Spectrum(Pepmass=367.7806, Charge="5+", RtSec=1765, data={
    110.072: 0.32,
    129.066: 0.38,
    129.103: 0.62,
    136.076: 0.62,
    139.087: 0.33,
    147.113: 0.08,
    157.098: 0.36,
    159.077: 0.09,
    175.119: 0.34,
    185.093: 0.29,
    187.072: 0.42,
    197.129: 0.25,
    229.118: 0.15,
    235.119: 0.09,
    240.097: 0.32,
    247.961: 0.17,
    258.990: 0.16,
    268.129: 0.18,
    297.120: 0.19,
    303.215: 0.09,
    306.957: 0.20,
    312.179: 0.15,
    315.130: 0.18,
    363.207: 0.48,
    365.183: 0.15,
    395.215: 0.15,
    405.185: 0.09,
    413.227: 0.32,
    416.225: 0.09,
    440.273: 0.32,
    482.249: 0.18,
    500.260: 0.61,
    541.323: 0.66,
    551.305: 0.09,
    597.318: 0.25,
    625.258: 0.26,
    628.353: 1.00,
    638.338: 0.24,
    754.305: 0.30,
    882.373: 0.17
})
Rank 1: M[Oxidation]KEYGEQIDPSTHRK - near certain
PTMs: oxidation on M1
Formula: C77H123N23O27S
Precursor error: -0.7 ppm
Share of listed intensity explained: 50%
Bonds covered: 10 of 14
From protein: Protein canopy homolog 2 (CNPY2, Q9Y2B0)
Position in protein: 89-103
Protein's organism: Homo sapiens
Measured neutral mass: 1833.867 Da
Assignments: {"H immonium": 110.07, "y1-H2O": 129.10, "Y immonium": 136.08, "y1": 147.11, "internal GEQ-H2O": 297.12, "y2": 303.22, "internal GEQ": 315.13, "y6++": 363.21, "internal THR": 395.22, "b3": 405.19, "y3": 440.27, "internal STHR": 482.25, "y4": 541.32, "b5": 625.26, "y5": 628.35, "b6": 754.31, "b7": 882.37}

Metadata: The sample comes from Homo sapiens. Digestion enzyme: trypsin. Fragmentation = HCD.